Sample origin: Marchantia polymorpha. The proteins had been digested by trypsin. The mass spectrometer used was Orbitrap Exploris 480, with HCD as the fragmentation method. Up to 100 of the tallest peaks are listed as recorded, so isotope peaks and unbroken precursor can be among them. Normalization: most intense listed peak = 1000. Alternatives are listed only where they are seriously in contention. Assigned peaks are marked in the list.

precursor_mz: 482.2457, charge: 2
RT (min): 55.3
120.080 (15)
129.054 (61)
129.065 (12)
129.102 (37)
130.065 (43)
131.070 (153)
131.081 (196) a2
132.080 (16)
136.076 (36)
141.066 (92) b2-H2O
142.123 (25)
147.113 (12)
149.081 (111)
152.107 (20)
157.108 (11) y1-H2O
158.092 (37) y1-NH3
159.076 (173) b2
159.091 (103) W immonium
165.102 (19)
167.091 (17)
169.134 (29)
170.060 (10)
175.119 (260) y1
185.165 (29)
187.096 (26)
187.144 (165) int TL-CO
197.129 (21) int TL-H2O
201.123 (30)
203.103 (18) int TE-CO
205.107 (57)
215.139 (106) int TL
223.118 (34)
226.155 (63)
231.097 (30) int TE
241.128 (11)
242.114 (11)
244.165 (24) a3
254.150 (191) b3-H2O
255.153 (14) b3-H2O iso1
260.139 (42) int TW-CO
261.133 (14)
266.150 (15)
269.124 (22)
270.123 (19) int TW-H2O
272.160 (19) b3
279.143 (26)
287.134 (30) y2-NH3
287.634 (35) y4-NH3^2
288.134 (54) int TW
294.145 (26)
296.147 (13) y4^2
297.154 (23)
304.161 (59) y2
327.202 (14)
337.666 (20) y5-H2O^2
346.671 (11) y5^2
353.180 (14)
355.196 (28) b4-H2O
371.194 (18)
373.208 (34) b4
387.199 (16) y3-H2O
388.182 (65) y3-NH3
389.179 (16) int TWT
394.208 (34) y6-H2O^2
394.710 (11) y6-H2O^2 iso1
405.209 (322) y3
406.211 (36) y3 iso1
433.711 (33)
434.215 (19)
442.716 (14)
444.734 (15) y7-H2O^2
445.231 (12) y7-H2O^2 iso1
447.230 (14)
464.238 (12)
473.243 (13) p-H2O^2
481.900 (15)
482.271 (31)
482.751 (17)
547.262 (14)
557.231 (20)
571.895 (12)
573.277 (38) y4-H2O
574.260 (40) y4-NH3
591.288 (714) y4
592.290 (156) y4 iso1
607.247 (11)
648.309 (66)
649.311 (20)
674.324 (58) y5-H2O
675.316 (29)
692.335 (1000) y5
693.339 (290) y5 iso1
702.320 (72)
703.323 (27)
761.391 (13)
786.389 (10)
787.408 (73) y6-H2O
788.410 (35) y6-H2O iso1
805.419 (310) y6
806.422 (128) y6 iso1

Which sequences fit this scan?
GTLTWTER, 99%

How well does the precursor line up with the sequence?
From the calculated m/z, 482.2483, an error of -5.5 ppm follows.